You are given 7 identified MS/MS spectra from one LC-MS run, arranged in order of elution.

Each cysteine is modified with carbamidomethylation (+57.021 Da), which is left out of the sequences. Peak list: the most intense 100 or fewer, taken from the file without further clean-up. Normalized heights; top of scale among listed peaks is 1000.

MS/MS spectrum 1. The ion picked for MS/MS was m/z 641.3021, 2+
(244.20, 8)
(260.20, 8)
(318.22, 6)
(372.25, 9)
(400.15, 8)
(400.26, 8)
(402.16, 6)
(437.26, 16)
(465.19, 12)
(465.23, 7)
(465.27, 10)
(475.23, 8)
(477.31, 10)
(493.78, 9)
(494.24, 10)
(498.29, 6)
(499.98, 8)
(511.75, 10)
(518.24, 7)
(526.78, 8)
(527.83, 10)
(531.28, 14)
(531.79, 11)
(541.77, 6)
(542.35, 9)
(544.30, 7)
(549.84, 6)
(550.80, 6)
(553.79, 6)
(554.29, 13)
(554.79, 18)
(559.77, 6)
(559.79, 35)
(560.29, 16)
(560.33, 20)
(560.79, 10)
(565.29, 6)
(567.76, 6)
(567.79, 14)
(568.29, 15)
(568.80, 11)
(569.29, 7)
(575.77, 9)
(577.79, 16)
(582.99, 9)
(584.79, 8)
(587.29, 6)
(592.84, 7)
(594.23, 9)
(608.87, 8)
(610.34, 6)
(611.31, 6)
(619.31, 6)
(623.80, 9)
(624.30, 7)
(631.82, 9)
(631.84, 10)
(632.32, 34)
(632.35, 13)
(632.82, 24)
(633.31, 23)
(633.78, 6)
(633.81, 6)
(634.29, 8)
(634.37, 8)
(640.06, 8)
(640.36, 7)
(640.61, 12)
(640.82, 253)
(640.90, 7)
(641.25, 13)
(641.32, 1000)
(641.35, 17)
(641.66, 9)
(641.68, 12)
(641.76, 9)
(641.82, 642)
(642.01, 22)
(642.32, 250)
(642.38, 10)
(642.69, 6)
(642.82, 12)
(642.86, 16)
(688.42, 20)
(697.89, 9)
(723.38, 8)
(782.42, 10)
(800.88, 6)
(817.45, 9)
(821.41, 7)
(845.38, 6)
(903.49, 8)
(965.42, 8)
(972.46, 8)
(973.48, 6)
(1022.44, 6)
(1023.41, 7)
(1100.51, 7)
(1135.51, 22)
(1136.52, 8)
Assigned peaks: 260.20 [y2]; 318.22 [b3-18]; 465.19 [b4]; 531.28 [y9^2]; 559.79 [y10^2]; 560.33 [y5]; 594.23 [b5]; 632.32 [p-18^2]; 688.42 [y6]; 817.45 [y7]; 965.42 [b8]; 1022.44 [b9]; 1135.51 [b10]; 1136.52 [b10 M+1]
First choice: YGDEEKDKGLQ [high]

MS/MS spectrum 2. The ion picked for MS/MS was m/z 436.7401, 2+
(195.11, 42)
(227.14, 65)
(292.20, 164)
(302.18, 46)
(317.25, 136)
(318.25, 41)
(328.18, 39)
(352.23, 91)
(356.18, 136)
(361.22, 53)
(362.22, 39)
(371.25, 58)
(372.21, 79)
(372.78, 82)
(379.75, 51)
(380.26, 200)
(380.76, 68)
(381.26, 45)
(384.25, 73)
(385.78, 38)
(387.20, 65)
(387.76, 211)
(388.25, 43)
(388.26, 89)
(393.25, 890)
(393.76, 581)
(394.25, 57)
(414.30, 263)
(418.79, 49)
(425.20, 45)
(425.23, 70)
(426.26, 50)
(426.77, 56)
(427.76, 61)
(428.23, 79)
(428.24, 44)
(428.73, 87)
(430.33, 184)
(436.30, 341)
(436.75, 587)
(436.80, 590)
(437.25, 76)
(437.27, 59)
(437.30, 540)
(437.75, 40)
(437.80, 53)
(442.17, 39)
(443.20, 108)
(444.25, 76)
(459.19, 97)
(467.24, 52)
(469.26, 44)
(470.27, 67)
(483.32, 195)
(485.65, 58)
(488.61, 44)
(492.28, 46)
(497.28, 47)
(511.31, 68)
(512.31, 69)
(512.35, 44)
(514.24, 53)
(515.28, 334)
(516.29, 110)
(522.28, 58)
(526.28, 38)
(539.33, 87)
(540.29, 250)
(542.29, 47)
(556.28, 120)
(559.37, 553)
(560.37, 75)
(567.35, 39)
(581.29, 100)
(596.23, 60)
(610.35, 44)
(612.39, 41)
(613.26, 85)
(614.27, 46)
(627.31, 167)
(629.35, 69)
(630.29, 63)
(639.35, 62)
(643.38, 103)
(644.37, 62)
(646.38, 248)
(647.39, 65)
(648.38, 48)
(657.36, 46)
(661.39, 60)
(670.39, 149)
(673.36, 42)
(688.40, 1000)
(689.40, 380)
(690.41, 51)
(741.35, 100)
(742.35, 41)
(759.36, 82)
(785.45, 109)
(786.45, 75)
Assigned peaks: 317.25 [y3]; 393.25 [y7^2]; 425.23 [b4-18]; 430.33 [y4]; 443.20 [b4]; 542.29 [y5-17]; 556.28 [b5]; 559.37 [y5]; 560.37 [y5 M+1]; 627.31 [b6]; 670.39 [y6-18]; 688.40 [y6]; 689.40 [y6 M+1]; 785.45 [y7]
First choice: SPEEIAVK [high]

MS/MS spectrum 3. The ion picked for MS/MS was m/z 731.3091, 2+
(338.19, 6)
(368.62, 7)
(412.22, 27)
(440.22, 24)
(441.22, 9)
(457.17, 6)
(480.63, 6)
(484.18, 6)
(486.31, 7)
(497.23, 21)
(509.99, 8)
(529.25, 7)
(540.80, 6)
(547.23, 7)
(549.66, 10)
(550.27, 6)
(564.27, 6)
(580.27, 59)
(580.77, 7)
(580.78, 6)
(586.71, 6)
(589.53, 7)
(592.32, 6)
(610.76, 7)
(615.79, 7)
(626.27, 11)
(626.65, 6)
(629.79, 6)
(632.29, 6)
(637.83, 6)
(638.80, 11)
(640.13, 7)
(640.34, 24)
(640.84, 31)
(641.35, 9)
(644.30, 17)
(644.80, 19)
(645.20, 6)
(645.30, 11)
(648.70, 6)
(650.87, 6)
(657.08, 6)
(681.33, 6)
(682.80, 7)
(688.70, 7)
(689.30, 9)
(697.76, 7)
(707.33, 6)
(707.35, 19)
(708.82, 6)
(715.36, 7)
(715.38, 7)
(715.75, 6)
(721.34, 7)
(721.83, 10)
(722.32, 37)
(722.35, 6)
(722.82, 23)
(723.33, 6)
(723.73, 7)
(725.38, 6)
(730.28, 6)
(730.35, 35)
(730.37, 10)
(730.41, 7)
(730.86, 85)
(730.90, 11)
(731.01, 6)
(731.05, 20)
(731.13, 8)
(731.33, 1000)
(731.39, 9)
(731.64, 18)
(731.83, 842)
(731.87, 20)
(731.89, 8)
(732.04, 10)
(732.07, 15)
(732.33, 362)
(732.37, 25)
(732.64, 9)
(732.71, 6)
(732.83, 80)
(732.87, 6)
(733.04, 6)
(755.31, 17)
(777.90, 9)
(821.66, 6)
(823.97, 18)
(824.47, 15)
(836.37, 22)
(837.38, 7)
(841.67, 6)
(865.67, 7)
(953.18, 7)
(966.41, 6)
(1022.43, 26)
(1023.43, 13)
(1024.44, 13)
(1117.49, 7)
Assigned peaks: 412.22 [a5]; 440.22 [b5]; 441.22 [b5 M+1]; 497.23 [b6]; 580.27 [y10^2]; 626.27 [b7]; 632.29 [y5-18]; 689.30 [y6-18]; 707.35 [y6]; 722.32 [p-18^2]; 755.31 [b8]; 836.37 [y7]; 837.38 [y7 M+1]; 1022.43 [y9]; 1023.43 [y9 M+1]
First choice: SSGAHGEEGSARMW [high]

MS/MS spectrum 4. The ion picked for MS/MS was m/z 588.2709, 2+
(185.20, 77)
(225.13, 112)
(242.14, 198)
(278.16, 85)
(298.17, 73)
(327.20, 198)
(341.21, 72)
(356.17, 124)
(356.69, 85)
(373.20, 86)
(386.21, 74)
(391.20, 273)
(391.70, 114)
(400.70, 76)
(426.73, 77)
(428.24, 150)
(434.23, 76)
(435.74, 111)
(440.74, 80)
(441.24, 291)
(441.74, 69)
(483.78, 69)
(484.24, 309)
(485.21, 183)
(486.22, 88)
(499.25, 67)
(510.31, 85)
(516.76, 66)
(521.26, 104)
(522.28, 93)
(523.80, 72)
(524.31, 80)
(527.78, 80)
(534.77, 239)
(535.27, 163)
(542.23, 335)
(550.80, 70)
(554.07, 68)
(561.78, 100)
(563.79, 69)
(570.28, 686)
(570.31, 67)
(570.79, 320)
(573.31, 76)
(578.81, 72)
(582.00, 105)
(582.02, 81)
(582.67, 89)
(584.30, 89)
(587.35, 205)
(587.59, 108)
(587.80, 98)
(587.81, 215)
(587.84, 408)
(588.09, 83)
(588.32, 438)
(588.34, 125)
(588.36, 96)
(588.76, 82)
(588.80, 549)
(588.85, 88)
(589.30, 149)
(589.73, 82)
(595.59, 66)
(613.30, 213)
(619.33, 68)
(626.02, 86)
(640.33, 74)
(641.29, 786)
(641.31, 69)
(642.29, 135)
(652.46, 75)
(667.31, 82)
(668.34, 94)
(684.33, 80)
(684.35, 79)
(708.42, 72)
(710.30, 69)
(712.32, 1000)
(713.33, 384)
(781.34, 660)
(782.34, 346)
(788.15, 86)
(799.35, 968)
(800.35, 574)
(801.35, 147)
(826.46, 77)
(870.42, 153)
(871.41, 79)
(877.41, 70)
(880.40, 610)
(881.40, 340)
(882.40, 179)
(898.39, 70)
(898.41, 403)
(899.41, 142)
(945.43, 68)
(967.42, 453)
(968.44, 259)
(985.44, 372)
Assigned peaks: 225.13 [b2]; 278.16 [y3]; 356.17 [b3]; 485.21 [b4]; 524.31 [b5-18]; 535.27 [y6]; 542.23 [b5]; 613.30 [a6]; 641.29 [b6]; 684.33 [a7]; 712.32 [b7]; 713.33 [b7 M+1]; 781.34 [b8-18]; 782.34 [b8-18 M+1]; 799.35 [b8]; 800.35 [b8 M+1]; 880.40 [b9-18]; 881.40 [b9-18 M+1]; 898.41 [b9]; 899.41 [b9 M+1]; 967.42 [b10-18]; 968.44 [b10-18 M+1]; 985.44 [b10]
First choice: SHMEGVASVSTA [high]

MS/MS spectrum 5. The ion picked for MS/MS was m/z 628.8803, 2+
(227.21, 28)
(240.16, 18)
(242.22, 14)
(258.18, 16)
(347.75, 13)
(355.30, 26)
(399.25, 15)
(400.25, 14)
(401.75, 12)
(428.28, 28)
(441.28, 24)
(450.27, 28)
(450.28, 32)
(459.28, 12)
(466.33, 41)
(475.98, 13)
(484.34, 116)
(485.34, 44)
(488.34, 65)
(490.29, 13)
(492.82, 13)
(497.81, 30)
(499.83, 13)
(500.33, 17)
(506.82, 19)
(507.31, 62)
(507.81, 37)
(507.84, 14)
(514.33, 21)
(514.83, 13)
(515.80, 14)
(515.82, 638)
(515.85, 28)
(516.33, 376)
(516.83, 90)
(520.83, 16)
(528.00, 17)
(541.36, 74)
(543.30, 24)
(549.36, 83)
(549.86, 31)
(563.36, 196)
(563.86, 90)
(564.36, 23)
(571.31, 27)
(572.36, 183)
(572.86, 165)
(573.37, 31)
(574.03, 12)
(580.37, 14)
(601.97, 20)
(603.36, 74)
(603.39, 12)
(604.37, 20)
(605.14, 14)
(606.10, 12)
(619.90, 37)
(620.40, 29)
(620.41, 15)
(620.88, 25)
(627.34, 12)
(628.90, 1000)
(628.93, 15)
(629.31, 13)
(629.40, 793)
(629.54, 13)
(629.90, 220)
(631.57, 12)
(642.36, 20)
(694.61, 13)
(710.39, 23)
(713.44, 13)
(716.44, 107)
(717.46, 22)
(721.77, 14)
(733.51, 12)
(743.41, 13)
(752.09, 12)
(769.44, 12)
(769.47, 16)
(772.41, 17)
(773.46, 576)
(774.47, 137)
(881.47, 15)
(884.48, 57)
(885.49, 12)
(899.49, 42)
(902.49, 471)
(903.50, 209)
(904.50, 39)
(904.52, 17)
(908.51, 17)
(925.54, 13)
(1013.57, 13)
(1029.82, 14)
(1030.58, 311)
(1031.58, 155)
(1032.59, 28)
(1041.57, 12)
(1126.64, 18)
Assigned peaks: 227.21 [b2]; 355.30 [b3]; 466.33 [b4-18]; 484.34 [b4]; 485.34 [b4 M+1]; 488.34 [y4]; 515.82 [y9^2]; 541.36 [b5]; 563.36 [b10^2 or y10-18^2]; 572.36 [y10^2]; 603.36 [y5]; 716.44 [y6]; 717.46 [y6 M+1]; 769.47 [b7]; 773.46 [y7]; 774.47 [y7 M+1]; 884.48 [y8-18]; 902.49 [y8]; 903.50 [y8 M+1]; 908.51 [b8-17]; 925.54 [b8]; 1013.57 [y9-17]; 1030.58 [y9]; 1031.58 [y9 M+1]; 1126.64 [y10-17]
First choice: IIKEGIDRTVL [high]

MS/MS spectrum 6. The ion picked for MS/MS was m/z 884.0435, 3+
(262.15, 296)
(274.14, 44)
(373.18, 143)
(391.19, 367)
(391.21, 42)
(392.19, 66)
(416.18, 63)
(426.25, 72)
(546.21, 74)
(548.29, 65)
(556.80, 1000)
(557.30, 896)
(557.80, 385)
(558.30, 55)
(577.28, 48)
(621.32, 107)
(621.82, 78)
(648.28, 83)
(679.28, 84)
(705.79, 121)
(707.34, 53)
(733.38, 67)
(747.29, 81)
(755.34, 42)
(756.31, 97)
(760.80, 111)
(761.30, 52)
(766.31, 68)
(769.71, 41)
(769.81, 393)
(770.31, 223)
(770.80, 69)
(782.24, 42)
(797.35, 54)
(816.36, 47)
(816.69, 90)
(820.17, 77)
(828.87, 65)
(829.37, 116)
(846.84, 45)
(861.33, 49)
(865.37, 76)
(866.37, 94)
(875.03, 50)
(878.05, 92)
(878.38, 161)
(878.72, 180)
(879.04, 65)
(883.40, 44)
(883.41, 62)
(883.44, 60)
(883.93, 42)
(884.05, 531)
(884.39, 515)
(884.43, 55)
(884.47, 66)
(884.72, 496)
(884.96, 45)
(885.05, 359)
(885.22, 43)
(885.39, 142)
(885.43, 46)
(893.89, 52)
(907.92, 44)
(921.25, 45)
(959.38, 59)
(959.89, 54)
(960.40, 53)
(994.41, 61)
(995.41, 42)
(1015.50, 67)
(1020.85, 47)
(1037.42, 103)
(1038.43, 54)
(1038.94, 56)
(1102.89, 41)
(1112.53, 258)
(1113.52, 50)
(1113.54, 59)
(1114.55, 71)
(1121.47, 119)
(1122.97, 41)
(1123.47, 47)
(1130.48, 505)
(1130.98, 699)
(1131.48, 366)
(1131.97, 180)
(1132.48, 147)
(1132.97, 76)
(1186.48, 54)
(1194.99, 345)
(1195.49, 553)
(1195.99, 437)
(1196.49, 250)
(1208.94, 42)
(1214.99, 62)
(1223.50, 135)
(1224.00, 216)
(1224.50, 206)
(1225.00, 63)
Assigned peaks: 262.15 [y2]; 373.18 [a3 or y3-18]; 391.19 [y3]; 546.21 [b4-18]; 556.80 [y10^2]; 577.28 [y5]; 621.32 [y11^2]; 679.28 [b5]; 707.34 [y13^2]; 733.38 [y6]; 760.80 [b13-18^2]; 766.31 [b6]; 769.81 [b13^2]; 828.87 [y15^2]; 846.84 [b15^2]; 861.33 [y7]; 865.37 [b7]; 878.38 [p-18^3]; 959.38 [b17^2]; 994.41 [b8]; 995.41 [b8 M+1]; 1015.50 [y9]; 1037.42 [b18^2]; 1112.53 [y10]; 1113.52 [y10 M+1]; 1121.47 [b20-18^2]; 1130.98 [b20^2]; 1195.49 [b21^2]; 1224.00 [b22^2]; 1224.50 [y11-17]
First choice: REDYDSVEQDGDEPGPQRSVEGW [high]

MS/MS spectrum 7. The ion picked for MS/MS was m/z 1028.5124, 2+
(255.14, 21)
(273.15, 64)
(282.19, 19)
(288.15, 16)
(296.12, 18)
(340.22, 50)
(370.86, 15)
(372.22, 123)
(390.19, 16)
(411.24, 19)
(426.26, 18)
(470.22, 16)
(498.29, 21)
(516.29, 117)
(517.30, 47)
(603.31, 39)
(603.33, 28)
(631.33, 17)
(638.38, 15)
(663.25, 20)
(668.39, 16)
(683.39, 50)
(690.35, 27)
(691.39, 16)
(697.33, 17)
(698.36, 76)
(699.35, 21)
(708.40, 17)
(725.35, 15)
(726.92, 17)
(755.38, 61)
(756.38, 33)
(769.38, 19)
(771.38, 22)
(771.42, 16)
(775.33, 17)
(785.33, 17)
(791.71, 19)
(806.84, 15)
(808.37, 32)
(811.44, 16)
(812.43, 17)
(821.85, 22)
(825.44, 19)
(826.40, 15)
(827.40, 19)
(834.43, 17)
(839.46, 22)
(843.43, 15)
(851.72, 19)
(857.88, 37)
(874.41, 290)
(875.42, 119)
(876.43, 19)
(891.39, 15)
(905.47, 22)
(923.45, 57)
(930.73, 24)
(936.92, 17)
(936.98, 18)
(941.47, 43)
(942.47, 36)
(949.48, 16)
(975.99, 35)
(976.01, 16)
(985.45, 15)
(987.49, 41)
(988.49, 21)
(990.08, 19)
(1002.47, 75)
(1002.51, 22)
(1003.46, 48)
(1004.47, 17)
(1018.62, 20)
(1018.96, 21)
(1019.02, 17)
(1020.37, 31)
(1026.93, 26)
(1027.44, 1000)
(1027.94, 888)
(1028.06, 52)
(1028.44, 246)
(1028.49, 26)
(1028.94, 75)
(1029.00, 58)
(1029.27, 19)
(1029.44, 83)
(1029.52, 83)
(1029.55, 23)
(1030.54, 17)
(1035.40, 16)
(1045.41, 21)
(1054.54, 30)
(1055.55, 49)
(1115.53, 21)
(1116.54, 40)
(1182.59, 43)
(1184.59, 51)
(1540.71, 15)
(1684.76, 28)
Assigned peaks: 255.14 [b3-18]; 273.15 [b3]; 288.15 [y3-18]; 372.22 [b4]; 498.29 [y5-18]; 516.29 [y5]; 517.30 [y5 M+1]; 603.31 [y6]; 690.35 [y7]; 755.38 [b9]; 756.38 [b9 M+1]; 825.44 [b10-17]; 874.41 [y9]; 875.42 [y9 M+1]; 923.45 [b11-18]; 941.47 [b11]; 985.45 [y10-17]; 1002.47 [y10]; 1054.54 [b12]; 1115.53 [y11]; 1182.59 [b13]; 1540.71 [b17]; 1684.76 [y18]
First choice: NSAVPSAGASVIQPSSSPLEAS [fairly high]

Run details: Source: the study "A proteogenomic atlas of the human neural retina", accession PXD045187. Species: Homo sapiens. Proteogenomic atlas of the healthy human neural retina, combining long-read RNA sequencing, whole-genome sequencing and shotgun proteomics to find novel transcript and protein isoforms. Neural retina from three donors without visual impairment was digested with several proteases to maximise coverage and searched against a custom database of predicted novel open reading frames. Retina homogenised, reduced/alkylated, in-solution digestion with trypsin, chymotrypsin or LysC+AspN; Evosep One C18 (30 samples/day), timsTOF Pro 2, positive mode dda-PASEF. Conditions of this sample: material: neural retina; clinical group: healthy (no visual impairment). Protease for the digest: chymotrypsin. The experiment used timsTOF Pro 2 as its mass spectrometer. MS2 resolution: low (0.5 m/z tolerance).